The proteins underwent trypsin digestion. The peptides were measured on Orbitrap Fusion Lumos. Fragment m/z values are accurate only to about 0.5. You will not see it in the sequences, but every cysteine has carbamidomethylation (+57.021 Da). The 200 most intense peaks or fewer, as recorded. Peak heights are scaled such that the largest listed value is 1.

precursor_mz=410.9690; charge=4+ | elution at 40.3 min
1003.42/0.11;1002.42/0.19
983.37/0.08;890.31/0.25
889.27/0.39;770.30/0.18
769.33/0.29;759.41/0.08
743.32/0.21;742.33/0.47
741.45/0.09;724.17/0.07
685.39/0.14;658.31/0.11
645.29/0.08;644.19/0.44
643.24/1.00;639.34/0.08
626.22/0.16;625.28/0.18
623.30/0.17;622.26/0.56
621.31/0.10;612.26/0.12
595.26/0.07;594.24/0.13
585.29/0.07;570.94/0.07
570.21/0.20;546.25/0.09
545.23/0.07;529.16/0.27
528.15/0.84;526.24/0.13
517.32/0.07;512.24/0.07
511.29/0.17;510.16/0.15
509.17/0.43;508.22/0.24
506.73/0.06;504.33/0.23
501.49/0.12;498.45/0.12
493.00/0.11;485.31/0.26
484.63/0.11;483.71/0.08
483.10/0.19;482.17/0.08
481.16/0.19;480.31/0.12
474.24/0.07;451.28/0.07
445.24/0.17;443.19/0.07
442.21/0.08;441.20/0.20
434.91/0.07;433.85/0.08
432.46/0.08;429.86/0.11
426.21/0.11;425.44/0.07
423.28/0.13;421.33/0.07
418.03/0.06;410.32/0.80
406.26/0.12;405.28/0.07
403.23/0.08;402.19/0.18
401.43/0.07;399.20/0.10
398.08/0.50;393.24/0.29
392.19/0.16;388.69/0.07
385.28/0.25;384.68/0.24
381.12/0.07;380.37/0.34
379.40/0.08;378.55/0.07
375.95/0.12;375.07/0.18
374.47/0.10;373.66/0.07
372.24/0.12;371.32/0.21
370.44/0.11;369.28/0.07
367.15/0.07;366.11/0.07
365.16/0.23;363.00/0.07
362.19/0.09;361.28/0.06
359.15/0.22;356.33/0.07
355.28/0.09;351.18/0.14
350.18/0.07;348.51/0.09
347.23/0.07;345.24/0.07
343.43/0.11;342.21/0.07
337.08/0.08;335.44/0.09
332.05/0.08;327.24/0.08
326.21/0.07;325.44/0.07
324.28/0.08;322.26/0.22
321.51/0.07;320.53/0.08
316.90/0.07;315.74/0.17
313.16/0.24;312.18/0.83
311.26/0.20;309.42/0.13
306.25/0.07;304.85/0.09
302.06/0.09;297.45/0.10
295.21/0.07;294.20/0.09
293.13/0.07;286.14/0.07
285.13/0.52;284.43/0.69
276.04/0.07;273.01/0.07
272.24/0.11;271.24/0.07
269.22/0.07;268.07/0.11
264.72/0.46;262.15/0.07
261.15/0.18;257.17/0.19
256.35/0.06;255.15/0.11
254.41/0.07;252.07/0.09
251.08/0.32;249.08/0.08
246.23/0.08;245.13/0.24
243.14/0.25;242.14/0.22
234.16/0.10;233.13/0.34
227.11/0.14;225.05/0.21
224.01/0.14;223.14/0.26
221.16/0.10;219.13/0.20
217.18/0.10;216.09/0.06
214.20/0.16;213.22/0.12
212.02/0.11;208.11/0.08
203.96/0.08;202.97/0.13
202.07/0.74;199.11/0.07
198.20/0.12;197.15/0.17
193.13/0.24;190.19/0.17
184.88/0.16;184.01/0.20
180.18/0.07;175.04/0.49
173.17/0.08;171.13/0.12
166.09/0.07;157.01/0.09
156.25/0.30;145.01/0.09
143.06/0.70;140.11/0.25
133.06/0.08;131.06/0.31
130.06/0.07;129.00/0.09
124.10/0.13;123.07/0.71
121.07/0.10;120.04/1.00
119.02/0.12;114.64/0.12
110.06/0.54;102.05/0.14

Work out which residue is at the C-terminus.
Residue: arginine (R).

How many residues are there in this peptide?
13 amino acid residues.

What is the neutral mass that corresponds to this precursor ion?
1639.847 Da, the result of (m/z minus 1.00728) times 4.

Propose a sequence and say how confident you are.
* LQLFHLFVDSEHR | firm

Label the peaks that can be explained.
175.04	y1
312.18	y2
441.20	y3
528.15	y4
264.72	y4++
643.24	y5
742.33	y6
889.27	y7
445.24	y7++
1002.42	y8
570.21	y9++
242.14	b2
355.28	b3
639.34	b5
225.05	b2-NH3
621.31	b5-H2O
622.26	b5-NH3
327.24	a3
110.06	Imm-H
120.04	Imm-F
442.21	y3 iso1
529.16	y4 iso1
623.30	b5-NH3 iso1
644.19	y5 iso1
743.32	y6 iso1
890.31	y7 iso1
1003.42	y8 iso1

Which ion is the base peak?
The identity of the m/z 643.24 peak is y5: the last 5 residues (DSEHR), charge 1+.